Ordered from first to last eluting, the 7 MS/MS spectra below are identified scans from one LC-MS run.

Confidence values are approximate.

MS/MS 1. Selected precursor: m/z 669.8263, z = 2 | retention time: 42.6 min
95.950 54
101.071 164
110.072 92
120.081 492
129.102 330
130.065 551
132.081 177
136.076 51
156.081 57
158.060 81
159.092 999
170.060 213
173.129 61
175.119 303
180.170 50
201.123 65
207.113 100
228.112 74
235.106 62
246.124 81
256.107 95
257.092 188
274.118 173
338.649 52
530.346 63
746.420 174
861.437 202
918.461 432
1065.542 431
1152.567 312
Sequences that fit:
1) WSFGDSENKLR: 0.99
Precursor mass error: +1.2 ppm; Order taken from the database: S6-E7, N8-L10
Matched peaks: {"175.119": "y1", "530.346": "y4", "746.420": "y6", "861.437": "y7", "918.461": "y8", "1065.542": "y9", "1152.567": "y10", "274.118": "b2", "256.107": "b2-H2O", "246.124": "a2", "207.113": "int. SF-CO", "235.106": "int. SF", "120.081": "immonium F", "159.092": "immonium W"}

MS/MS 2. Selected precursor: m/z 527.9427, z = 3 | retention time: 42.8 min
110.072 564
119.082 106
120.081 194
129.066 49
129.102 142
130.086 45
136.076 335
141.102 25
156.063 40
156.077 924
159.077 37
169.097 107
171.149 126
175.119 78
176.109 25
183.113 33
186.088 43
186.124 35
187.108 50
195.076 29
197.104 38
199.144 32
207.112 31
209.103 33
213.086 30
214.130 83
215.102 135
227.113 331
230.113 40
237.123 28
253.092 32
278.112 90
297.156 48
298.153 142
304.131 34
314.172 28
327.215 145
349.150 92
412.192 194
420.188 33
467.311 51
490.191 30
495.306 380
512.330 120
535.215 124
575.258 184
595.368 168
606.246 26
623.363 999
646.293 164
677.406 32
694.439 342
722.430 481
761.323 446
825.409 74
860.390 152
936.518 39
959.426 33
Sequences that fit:
1) GRIPAQVVDAYNAAH: 0.99
Precursor mass error: +0.2 ppm; Order taken from the database: G1-R2, P4-A5
Matched peaks: {"156.077": "y1", "227.113": "y2", "298.153": "y3", "412.192": "y4", "575.258": "y5", "646.293": "y6", "761.323": "y7", "860.390": "y8", "214.130": "b2", "327.215": "b3", "495.306": "b5", "623.363": "b6", "722.430": "b7", "936.518": "b9", "209.103": "y2-H2O", "197.104": "b2-NH3", "467.311": "a5", "595.368": "a6", "694.439": "a7", "141.102": "int. PA-CO", "169.097": "int. PA", "171.149": "int. VV-CO", "186.088": "int. NA", "187.108": "int. VD-CO", "199.144": "int. VV", "215.102": "int. VD", "278.112": "int. YN", "297.156": "int. PAQ", "314.172": "int. VVD", "349.150": "int. AYN", "420.188": "int. AYNA", "110.072": "immonium H", "136.076": "immonium Y"}

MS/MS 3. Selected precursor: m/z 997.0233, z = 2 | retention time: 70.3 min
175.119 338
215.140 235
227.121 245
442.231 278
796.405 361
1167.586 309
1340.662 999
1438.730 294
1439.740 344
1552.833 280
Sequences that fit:
1) AAIGEIVTAEELGGGELHAR: 0.90
Precursor mass error: +2.2 ppm; Order taken from the database: A1-E5, V7-A9, E10-L12, G13-A19
Matched peaks: {"175.119": "y1", "796.405": "y8", "1167.586": "y11", "1438.730": "y14", "442.231": "b5", "1439.740": "y14 iso1"}

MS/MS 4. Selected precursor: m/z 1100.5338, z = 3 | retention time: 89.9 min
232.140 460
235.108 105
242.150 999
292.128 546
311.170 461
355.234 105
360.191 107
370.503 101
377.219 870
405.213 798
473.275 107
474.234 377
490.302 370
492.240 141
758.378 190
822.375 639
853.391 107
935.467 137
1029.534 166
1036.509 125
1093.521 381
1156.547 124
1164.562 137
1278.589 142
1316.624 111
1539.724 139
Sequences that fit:
1) LGAYLSPGTTVMHEGFVNFNAGTLGASM[Oxidation]VEGR: 0.90
Precursor mass error: +1.4 ppm; Order taken from the database: L1-A3, L5-V17, N18-N20, G25-E30, G31-R32
Matched peaks: {"232.140": "y2", "822.375": "y8", "935.467": "y9", "1036.509": "y10", "1093.521": "y11", "1164.562": "y12", "1539.724": "y15", "242.150": "b3", "405.213": "b4", "758.378": "y8-CH4SO", "1029.534": "y11-CH4SO", "377.219": "a4", "235.108": "int. AY", "292.128": "int. GAY"}

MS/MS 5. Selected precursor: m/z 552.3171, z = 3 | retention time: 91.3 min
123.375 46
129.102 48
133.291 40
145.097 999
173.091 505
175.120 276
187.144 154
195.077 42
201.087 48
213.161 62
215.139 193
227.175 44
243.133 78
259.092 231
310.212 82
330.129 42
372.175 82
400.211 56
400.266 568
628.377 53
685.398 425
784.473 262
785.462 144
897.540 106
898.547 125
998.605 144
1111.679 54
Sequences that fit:
1) TAEELLTLVGLDPKR: 0.99
Precursor mass error: -0.4 ppm; Order taken from the database: T1-A2, E3-L5, L11-D12, P13-K14
Matched peaks: {"175.120": "y1", "400.266": "y3", "628.377": "y5", "685.398": "y6", "784.473": "y7", "897.540": "y8", "998.605": "y9", "1111.679": "y10", "173.091": "b2", "145.097": "a2", "187.144": "int. LT-CO", "201.087": "int. AE", "213.161": "int. LV", "215.139": "int. LT", "227.175": "int. LL", "243.133": "int. EL", "259.092": "int. EE", "330.129": "int. AEE", "372.175": "int. EEL"}

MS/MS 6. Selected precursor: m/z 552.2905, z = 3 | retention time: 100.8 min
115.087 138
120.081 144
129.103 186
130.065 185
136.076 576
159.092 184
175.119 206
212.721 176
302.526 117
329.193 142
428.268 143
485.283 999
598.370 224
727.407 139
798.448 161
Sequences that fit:
1) AASLQEWAAELGVGPR: 0.90
Precursor mass error: +1.3 ppm; Order taken from the database: A1-A8, G14-P15
Matched peaks: {"175.119": "y1", "329.193": "y3", "428.268": "y4", "485.283": "y5", "598.370": "y6", "727.407": "y7", "798.448": "y8", "115.087": "a2", "159.092": "immonium W"}

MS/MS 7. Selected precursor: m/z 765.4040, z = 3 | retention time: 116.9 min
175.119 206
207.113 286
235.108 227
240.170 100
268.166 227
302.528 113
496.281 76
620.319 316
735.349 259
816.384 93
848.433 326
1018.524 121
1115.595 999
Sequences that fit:
1) AYLDAGATAVFVPGILDMNVTR: 0.90
Precursor mass error: +5.5 ppm; Order taken from the database: A1-Y2, L3-V12, G14-I15, M18-T21
Matched peaks: {"175.119": "y1", "620.319": "y5", "735.349": "y6", "848.433": "y7", "1018.524": "y9", "1115.595": "y10", "235.108": "b2", "816.384": "b9-H2O", "207.113": "a2", "268.166": "int. PGI", "496.281": "int. PGILD"}

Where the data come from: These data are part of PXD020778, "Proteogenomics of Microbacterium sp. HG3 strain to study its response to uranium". Species of origin: Microbacterium sp. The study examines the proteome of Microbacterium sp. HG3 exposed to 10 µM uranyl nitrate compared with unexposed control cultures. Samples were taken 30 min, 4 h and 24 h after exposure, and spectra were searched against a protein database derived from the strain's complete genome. Experimental condition: strain: HG3. Digestion of the proteins employed trypsin. MS/MS acquired on Q Exactive HF.